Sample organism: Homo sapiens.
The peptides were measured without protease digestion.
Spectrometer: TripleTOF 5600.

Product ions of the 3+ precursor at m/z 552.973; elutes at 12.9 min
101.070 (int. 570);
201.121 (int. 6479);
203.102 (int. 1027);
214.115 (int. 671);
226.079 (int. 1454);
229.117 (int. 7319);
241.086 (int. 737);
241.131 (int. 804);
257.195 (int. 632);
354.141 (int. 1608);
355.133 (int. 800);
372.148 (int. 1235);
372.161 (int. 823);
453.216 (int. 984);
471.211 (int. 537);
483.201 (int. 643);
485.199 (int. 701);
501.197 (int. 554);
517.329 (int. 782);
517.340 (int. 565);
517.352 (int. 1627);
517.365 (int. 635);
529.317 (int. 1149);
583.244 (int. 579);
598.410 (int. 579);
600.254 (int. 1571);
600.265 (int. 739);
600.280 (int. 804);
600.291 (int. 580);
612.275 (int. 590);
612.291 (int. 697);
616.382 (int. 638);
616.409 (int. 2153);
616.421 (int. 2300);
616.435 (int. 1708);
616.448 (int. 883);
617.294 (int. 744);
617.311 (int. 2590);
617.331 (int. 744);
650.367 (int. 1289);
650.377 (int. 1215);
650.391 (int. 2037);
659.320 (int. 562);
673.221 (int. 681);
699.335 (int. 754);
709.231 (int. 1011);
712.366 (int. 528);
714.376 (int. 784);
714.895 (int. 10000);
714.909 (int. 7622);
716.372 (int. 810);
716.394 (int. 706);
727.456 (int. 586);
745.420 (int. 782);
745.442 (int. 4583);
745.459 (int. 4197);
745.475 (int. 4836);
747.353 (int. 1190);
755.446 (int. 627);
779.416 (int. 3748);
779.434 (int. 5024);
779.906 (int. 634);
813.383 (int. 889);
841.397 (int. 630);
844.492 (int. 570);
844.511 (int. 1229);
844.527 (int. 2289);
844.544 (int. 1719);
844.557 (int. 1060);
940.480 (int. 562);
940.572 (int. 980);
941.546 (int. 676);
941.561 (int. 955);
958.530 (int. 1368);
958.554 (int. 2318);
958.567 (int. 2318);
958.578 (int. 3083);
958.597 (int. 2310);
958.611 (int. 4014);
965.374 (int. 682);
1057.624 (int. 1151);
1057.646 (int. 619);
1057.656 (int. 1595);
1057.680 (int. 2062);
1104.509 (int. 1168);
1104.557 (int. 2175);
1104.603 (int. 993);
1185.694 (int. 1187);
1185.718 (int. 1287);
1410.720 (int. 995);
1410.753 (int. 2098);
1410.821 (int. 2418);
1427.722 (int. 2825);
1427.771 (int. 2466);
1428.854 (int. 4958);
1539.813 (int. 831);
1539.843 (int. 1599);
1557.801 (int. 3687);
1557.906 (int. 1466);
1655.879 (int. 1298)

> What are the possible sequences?
VEENQVNVEVTRIK, 99%

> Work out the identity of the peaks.
imm. Q = 101.070 | a(2) = 201.121 | b(2) = 229.117 | internal-ENQ-H2O = 354.141 | internal-ENQ = 372.148 | internal-EENQ = 501.197 | y(4) = 517.340 | y(9)^2+ = 529.317 | b(5)-NH3 = 583.244 | y(5)-H2O = 598.410 | b(5) = 600.265 | y(5) = 616.409 | y(11)^2+ = 650.377 | b(6) = 699.335 | y(12)^2+ = 714.895 | y(6)-H2O = 727.456 | y(6) = 745.459 | y(13)^2+ = 779.416 | y(13)^2+ isotope = 779.906 | b(7) = 813.383 | y(7) = 844.527 | y(8)-H2O = 940.572 | y(8)-NH3 = 941.546 | y(8)-H2O isotope = 941.561 | y(8) = 958.567 | y(9) = 1057.646 | y(10) = 1185.694 | y(12)-H2O = 1410.753 | y(13)-H2O = 1539.813 | y(13) = 1557.801

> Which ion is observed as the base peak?
mz=714.895; ion=y(12)^2+; description=the last 12 residues (ENQVNVEVTRIK), charge 2+

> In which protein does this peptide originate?
Desmoglein-2 (DSG2, Q14126), residues 281 to 294.